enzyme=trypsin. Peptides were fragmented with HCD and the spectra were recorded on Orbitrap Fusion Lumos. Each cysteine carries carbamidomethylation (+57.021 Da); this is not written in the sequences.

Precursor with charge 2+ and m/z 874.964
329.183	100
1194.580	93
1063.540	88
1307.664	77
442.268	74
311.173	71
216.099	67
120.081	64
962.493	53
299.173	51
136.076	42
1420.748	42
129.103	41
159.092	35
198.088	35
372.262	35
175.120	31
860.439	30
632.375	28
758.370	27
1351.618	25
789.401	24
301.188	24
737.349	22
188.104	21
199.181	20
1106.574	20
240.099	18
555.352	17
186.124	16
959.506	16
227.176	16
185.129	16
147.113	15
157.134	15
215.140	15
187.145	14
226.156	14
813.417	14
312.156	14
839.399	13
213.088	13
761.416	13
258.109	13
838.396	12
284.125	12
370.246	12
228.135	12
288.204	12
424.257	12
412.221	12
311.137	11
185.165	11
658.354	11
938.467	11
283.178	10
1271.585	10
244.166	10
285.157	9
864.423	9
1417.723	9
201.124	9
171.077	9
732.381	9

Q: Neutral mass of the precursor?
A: A neutral mass of 1747.913 Da follows from (m/z − 1.00728) × 2.

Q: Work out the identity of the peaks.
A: y1 +R = 175.120, y2 +I = 288.204, y6 = 632.375, y7 +E = 761.416, y9 +SN = 962.493, y10 +T = 1063.540, y11 +M = 1194.580, y12 +I = 1307.664, y13 +I = 1420.748, b2 +NT = 216.099, b3 +I = 329.183, b4 +I = 442.268, b5 +I = 555.352, b2-H2O = 198.088, b3-H2O = 311.173, b3-NH3 = 312.156, b4-H2O = 424.257, a2 = 188.104, a3 = 301.188, internal TI-CO = 187.145, internal II-CO = 199.181, internal SI = 201.124, internal TI = 215.140, internal II = 227.176

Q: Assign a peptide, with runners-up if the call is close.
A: NTIIIMTSNEGSSIIR
Estimated probability: 0.99

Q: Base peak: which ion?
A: The ion b3 gives the peak at m/z 329.183; it corresponds to the first 3 residues (NTI), charge 1+.

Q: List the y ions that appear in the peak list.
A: y1, y2, y6, y7, y9, y10, y11, y12 and y13.